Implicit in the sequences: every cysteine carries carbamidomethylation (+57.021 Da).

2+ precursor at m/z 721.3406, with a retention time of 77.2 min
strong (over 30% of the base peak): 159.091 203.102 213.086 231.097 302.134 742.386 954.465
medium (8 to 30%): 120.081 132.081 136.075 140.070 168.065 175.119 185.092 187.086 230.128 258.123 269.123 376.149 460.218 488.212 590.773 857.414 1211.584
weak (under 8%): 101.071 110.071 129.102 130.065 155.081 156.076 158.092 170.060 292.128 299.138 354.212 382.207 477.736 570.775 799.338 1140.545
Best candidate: TEAWPDYYQLR
Confidence: 99%
Not ruled out: none close
PTMs: none
Formula: C67H92N16O20
Calculated mass: 1440.6674 Da
Error: -0.5 ppm
Backbone bonds with an ion: 6 of 10
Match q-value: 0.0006
Neutral mass: 1440.667 Da
Peak identities:
101.071 immonium Q
136.075 immonium Y
158.092 y1-NH3
159.091 immonium W
175.119 y1
203.102 a2
213.086 b2-H2O
230.128 int AW-CO
231.097 b2
258.123 int AW
292.128 int YQ
302.134 b3
376.149 int PDY
460.218 a4
477.736 y7²⁺
488.212 b4
570.775 y8²⁺
742.386 y5
857.414 y6
954.465 y7
1140.545 y8
1211.584 y9

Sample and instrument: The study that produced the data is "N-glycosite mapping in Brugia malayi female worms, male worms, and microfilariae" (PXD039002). Sample organism: Brugia malayi. The sample: material: microfilariae; time: microfilariae; treatment: PNGase F deglycosylation in 18O water; extract: total tryptic peptides (no enrichment). The protein sample was treated with trypsin for digestion. Spectra from Q Exactive, fragmentation method HCD.